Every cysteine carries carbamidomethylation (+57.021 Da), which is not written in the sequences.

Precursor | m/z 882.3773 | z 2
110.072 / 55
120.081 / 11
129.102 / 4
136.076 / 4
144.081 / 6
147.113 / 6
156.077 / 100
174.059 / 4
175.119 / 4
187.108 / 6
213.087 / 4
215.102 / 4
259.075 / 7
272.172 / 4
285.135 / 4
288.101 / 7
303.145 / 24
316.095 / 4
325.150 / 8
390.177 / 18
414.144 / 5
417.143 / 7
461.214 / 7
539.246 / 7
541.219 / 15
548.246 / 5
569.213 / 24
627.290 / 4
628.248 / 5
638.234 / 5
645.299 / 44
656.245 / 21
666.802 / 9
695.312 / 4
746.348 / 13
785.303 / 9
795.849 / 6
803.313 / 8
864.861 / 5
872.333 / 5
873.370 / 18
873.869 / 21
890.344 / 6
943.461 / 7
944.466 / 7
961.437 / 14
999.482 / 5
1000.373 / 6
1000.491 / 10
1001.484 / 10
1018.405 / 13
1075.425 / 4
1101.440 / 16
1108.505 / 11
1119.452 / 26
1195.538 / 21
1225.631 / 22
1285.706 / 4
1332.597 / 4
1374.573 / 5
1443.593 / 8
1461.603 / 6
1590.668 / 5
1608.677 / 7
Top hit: (+42.01)-MNSGHSFSQTPSASFH, confident
Chemical formula: C75H106N22O26S
Theoretical neutral mass: 1762.7369 Da
Precursor error: +1.8 ppm
Share of listed intensity explained: 78%
Species: Homo sapiens
Neutral mass: 1762.740 Da
Order not fixed by the main ion series: none
Fragment annotation: Imm-H at 110.072; Imm-F at 120.081; y_1 at 156.077; b_1 at 174.059; y_2-H2O at 285.135; b_2 at 288.101; y_2 at 303.145; y_3 at 390.177; b_4-H2O at 414.144; y_4 at 461.214; a_5 at 541.219; y_5 at 548.246; b_5 at 569.213; y_6-H2O at 627.290; a_6 at 628.248; b_6-H2O at 638.234; y_6 at 645.299; b_6 at 656.245; y_12^2 at 666.802; y_13^2 at 695.312; y_7 at 746.348; b_7-H2O at 785.303; y_15^2 at 795.849; b_7 at 803.313; b_8-H2O at 872.333; parent-H2O^2 at 873.370; parent-NH3^2 at 873.869; b_8 at 890.344; y_9 at 961.437; b_9 at 1018.405; b_10-H2O at 1101.440; y_10 at 1108.505; b_10 at 1119.452; y_11 at 1195.538; y_12 at 1332.597; b_13 at 1374.573; b_14-H2O at 1443.593; b_14 at 1461.603; b_15 at 1608.677

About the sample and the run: Species of origin: Homo sapiens. The sample: material: saliva; clinical group: healthy; fraction: 2. Precursor fragmentation: HCD.